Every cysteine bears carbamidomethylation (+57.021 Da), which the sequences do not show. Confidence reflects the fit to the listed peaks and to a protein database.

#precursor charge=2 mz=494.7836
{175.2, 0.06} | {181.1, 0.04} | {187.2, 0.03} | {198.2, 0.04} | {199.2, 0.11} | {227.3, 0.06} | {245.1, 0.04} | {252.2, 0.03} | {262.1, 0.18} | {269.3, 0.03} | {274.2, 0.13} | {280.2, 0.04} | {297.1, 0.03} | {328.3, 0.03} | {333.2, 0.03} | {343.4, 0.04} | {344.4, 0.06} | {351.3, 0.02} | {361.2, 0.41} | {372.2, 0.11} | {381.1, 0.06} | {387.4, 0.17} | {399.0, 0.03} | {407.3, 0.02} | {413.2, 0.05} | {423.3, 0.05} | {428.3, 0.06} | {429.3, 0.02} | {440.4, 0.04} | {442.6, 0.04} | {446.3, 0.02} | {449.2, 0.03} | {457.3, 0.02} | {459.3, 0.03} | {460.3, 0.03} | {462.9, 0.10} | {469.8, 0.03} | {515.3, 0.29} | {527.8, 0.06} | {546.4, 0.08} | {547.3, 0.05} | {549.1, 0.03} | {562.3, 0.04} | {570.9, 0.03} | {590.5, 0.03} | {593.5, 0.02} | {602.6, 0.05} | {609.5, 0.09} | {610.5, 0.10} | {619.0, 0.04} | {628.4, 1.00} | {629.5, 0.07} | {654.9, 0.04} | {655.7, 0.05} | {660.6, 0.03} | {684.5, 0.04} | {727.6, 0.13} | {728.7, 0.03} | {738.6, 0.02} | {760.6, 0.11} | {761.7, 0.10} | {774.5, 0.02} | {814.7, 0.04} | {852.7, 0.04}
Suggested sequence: M(+15.99)NVLQIVR
Certainty: confident, 99%
Modifications: oxidation on M1
Calculated mass: 987.5535 Da
Mass error: -0.9 ppm
Cleavages seen: 6 of 7
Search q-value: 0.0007
Assigned peaks:
mz,ion
175.2,y1
245.1,b2-NH3
262.1,b2
274.2,y2
333.2,a3
361.2,b3
387.4,y3
457.3,b4-NH3
515.3,y4
610.5,y5-H2O
628.4,y5
629.5,y5 iso1
727.6,y6
728.7,y6 iso1

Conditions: Sample species: Sus scrofa domesticus. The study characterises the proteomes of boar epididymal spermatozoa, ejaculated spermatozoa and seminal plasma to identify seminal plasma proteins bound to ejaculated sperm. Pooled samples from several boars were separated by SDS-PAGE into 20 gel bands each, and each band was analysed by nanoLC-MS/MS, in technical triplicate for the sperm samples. Experimental condition: strain: Pietrain; material: epididymal spermatozoa; health: mature fertile; fraction: gel band 19; extract: SDS extraction, SDS-PAGE in-gel tryptic digest. Digestion: trypsin. Setup: LTQ Orbitrap Velos, CID. Fragment masses are of low resolution, good to about 0.5 m/z.